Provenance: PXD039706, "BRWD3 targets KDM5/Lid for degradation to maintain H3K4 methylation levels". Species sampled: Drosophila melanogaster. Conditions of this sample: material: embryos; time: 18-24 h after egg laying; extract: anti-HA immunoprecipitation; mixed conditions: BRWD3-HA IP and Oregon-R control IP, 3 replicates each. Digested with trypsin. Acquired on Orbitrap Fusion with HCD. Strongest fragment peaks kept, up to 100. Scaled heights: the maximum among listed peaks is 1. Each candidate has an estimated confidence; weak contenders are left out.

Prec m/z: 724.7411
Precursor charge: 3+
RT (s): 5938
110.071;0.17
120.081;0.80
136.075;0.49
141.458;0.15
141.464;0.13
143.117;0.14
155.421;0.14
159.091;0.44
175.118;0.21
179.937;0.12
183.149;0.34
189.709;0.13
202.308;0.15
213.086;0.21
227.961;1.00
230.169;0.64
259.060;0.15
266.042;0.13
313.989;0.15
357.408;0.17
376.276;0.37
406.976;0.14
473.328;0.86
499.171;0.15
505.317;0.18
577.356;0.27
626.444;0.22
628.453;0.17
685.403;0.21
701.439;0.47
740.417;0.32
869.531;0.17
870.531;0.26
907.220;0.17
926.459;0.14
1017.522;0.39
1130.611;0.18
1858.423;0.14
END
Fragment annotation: y1 376.276 | y2 473.328 | y4 685.403 | b3 577.356 | b4 740.417 | b6 1017.522 | b7 1130.611 | immonium F 120.081 | immonium Y 136.075 | tag ion 230.169
Rank 1: [TMT6plex]-FLSYYNLFPIPDPK[TMT6plex], 99%
Modifications: a TMT 6/10/11-plex tag on the N-terminus and a TMT 6/10/11-plex tag on K14
Elemental formula: C102[13C]8H160N18[15N]2O25
Monoisotopic mass: 2171.2073 Da
Mass error: -2.7 ppm
Share of listed intensity explained: 42%
Backbone bonds with an ion: 7 of 13
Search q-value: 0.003
From protein: LD21924p (Dmel\CG9300, Q9VW10)
Residues whose order the peaks leave open: F1-S3, Y5-N6, F8-I10, P11-D12